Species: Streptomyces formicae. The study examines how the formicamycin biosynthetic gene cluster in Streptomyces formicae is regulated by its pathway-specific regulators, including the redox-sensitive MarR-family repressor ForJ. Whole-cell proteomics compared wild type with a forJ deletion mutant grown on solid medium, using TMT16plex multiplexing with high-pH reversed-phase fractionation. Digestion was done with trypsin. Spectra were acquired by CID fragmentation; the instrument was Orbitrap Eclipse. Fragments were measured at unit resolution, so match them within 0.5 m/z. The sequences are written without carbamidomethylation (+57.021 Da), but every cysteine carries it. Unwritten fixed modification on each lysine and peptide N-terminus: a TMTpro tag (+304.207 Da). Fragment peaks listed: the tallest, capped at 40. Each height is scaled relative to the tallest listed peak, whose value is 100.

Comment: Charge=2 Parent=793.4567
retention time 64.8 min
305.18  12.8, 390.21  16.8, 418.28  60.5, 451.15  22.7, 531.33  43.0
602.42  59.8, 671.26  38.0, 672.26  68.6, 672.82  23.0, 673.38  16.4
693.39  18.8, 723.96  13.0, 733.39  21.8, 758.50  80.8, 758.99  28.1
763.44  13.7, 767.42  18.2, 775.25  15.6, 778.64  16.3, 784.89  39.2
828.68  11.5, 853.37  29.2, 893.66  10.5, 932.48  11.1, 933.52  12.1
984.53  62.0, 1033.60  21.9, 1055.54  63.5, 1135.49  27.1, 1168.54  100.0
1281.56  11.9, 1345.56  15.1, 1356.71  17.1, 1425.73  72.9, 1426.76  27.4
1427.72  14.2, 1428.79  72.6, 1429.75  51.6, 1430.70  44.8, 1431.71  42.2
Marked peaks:
390.21: a1
418.28: b1
451.15: y1
531.33: b2
602.42: b3
693.39: y3
733.39: b4
784.89: precursor-H2O(2+)
853.37: y4
984.53: y5
1055.54: y6
1135.49: b7
1168.54: y7
Suggested sequence: IIAMCNQK (prob. 0.99)
Modified residues: only the fixed ones
Formula: C56[13C]14H122N14[15N]4O18S2
Monoisotopic mass: 1584.8977 Da
Precursor mass error: +0.7 ppm
Matched intensity: 42%
Bonds covered: 6 of 7
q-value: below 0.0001
Order not shown by the fragments: N6-Q7